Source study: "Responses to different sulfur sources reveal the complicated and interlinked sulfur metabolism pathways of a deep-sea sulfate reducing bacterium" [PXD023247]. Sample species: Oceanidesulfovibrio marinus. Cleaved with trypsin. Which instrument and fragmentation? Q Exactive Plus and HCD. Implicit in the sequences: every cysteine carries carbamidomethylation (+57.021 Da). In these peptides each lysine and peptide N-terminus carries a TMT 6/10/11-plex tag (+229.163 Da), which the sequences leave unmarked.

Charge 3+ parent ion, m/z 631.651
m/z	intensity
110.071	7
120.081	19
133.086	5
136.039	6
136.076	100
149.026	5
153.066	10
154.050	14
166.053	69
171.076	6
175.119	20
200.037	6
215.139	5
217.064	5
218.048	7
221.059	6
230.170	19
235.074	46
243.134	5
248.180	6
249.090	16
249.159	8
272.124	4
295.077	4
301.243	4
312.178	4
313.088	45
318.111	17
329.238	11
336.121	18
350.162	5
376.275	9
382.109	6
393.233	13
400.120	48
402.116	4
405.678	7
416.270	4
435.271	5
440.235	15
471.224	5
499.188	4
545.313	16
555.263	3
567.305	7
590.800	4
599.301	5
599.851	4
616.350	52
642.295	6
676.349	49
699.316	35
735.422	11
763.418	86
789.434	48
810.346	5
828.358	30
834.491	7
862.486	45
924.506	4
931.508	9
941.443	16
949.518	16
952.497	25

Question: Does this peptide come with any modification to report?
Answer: The answer is no.

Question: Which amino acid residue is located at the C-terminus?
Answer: It is arginine (R).

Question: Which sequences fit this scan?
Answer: YPADLYLEGSDQHR
Confidence in the match: very strong

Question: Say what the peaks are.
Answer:
- immonium H, 110.071
- immonium Y, 136.076
- y1+, 175.119
- tag ion, 230.170
- y2+, 312.178
- y6++, 350.162
- b1+, 393.233
- y7-H2O++, 405.678
- y3+, 440.235
- y8++, 471.224
- y4+, 555.263
- y5+, 642.295
- b4+, 676.349
- y6+, 699.316
- b5+, 789.434
- y7-H2O+, 810.346
- y7+, 828.358
- a6+, 924.506
- y8+, 941.443
- b6+, 952.497

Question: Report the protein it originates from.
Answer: Isoleucine--tRNA ligase (ileS, A0A6P1ZMJ1), residues 567 to 580.

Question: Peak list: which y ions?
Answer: y1, y2, y3, y4, y5, y6, y7 and y8.

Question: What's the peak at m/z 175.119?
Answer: At m/z 175.119 the ion is y1+, which denotes the last residue (R), charge 1+.